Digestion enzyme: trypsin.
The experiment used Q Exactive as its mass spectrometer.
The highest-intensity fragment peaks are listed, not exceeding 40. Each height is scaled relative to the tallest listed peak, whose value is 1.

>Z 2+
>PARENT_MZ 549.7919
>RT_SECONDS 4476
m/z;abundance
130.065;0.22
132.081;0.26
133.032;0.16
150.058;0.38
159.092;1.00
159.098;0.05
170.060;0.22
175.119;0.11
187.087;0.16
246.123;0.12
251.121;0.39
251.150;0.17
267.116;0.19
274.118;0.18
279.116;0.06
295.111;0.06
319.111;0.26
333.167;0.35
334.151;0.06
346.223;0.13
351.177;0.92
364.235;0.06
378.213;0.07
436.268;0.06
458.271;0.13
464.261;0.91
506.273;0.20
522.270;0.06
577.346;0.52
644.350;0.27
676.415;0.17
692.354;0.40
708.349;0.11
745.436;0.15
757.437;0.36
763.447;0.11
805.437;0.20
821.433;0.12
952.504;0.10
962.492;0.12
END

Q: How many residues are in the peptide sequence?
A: 9 residues.

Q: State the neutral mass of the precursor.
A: Taking the proton mass 1.00728 off the m/z and then multiplying by 2 gives 1097.569 Da.

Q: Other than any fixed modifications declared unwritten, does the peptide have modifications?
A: Modifications to report: none.

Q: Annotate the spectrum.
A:
150.058,y1 +M
351.177,b3 +NVH
464.261,b4 +I
577.346,b5 +I
676.415,b6 +V
763.447,b7 +S
333.167,b3-H2O
334.151,b3-NH3
745.436,b7-H2O
436.268,a4
246.123,internal SW-CO
251.150,internal HI
274.118,internal SW
364.235,internal HII
159.092,imm. W

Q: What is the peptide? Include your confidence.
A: NVHIIVSWM (prob. 99%)

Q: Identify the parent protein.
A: ADP/ATP translocase 1 (Slc25a4, P48962), residues 207 to 215.

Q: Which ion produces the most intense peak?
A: The peak at m/z 159.092 belongs to imm. W, i.e. the immonium ion of tryptophan.

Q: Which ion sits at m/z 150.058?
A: m/z: 150.058 | Ion: y1 | Description: the last residue (M), charge 1+

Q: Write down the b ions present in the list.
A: b3, b4, b5, b6 and b7.